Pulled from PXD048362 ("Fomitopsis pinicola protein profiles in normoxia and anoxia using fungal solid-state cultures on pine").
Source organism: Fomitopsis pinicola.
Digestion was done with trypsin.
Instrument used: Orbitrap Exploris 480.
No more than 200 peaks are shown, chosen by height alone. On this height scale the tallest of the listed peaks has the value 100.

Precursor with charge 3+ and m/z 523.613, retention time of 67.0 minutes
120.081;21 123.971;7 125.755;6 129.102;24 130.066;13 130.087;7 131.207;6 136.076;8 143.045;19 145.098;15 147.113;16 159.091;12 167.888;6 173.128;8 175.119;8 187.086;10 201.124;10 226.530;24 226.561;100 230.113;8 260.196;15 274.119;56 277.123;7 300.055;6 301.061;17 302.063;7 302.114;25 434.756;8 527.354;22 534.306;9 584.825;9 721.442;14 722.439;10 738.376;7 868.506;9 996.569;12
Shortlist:
  DWVTAGAFGHPAVLK: 0.99
Modified residues: none | Chemical formula: C74H109N19O19 | Calculated mass: 1567.8147 Da | Intensity explained: 53% | Cleavages seen: 9 of 14 | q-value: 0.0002 | Precursor neutral mass: 1567.817 Da
Fragment matches: 274.119 [a2]; 302.114 [b2]; 129.102 [y1-H2O]; 527.354 [y5]; 120.081 [imm. F]; 147.113 [y1]; 260.196 [y2]; 721.442 [y7]; 996.569 [y10]; 159.091 [imm. W]; 201.124 [VT internal]; 722.439 [y7 iso1]; 534.306 [y11²⁺]; 868.506 [y8]; 584.825 [y12²⁺]; 173.128 [VT-CO internal]; 434.756 [y8²⁺]; 230.113 [TAG internal]; 130.087 [y1-NH3]